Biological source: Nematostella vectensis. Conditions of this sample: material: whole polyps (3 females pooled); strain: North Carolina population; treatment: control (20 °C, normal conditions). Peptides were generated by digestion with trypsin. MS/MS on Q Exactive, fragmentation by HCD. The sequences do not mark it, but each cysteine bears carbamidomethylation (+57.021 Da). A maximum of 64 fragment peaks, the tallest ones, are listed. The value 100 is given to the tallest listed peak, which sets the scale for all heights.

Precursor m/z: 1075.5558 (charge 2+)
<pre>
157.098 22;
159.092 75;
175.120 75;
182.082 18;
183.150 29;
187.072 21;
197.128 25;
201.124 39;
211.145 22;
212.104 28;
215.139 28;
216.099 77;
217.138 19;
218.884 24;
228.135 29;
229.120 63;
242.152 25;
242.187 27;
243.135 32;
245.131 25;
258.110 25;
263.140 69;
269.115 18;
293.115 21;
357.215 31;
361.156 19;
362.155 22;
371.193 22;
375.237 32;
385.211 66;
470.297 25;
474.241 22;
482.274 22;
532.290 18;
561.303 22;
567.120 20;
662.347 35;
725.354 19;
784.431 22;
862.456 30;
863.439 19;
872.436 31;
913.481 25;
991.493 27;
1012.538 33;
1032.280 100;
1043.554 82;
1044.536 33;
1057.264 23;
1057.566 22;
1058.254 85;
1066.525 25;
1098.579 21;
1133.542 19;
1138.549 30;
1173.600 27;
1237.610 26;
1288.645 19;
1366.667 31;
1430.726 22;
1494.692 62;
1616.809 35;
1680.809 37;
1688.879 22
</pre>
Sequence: IKDIWQEVM(ox)ESLTGESLR
Match probability: 0.99
Modifications: oxidation on M9 | Monoisotopic mass: 2149.0725 Da | Intensity explained: 36% | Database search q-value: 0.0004 | Protein match: Acid phosphatase (NEMVEDRAFT_v1g239170, A7RLP2) | Position in protein: 329-346 | Organism: Nematostella vectensis | Measured neutral mass: 2149.097 Da | Specificity: one end was not made by the enzyme
Ions assigned: 159.092 = immonium W, 175.120 = y1, 242.187 = b2, 357.215 = b3, 375.237 = y3, 470.297 = b4, 561.303 = y5, 662.347 = y6, 784.431 = b6, 862.456 = y8, 913.481 = b7, 991.493 = y9, 1012.538 = b8, 1043.554 = prec-CH4SO^2, 1066.525 = prec-H2O^2, 1138.549 = y10, 1237.610 = y11, 1288.645 = b10, 1366.667 = y12, 1494.692 = y13, 1680.809 = y14